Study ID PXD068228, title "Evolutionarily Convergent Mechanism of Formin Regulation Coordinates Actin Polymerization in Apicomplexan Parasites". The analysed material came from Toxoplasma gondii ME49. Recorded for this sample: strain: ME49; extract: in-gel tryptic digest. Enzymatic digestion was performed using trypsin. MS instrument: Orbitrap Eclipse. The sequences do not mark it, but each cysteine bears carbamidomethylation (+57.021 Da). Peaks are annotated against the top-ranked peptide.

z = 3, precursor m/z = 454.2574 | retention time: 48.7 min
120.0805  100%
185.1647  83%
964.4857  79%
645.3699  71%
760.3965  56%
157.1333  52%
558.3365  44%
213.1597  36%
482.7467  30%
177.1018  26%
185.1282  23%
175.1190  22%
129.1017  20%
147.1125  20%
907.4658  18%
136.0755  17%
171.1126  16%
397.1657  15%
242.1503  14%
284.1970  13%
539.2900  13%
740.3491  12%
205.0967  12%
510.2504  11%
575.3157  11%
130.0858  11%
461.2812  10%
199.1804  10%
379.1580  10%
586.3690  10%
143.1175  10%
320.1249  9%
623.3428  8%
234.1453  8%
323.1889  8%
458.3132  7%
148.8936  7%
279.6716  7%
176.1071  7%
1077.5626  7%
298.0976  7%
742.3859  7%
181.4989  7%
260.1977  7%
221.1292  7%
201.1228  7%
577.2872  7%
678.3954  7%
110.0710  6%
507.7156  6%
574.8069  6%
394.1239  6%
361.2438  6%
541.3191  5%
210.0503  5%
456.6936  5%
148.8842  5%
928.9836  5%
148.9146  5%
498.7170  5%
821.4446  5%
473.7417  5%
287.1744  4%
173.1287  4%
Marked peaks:
- 175.1190: y1 +R
- 461.2812: y4 +TGK
- 558.3365: y5 +P
- 279.6716: y5++
- 645.3699: y6 +S
- 323.1889: y6++
- 760.3965: y7 +D
- 907.4658: y8 +F
- 964.4857: y9 +G
- 482.7467: y9++
- 1077.5626: y10 +L
- 539.2900: y10++
- 574.8069: y11++ +A
- 213.1597: b2 +IV
- 284.1970: b3 +A
- 742.3859: y7-H2O
- 473.7417: y9-H2O++
- 185.1647: a2
- 143.1175: internal VA-CO
- 157.1333: internal AL-CO
- 171.1126: internal VA
- 177.1018: internal GF-CO
- 185.1282: internal AL
- 205.0967: internal GF
- 242.1503: internal ALG
- 287.1744: internal TGK
- 320.1249: internal GFD
- 120.0805: Imm-F
Proposed sequence: IVALGFDSPTGKR (prob. 99%)
Calculated monoisotopic mass: 1359.7510 Da
Mass error: -0.5 ppm
Share of listed intensity explained: 72%
Backbone bonds with an ion: 9 of 12
Protein: Transmembrane protein (TGME49_312150, A0A125YW17)
Species: Toxoplasma gondii
Precursor neutral mass: 1359.750 Da
Residues whose order the peaks leave open: I1-V2, T10-K12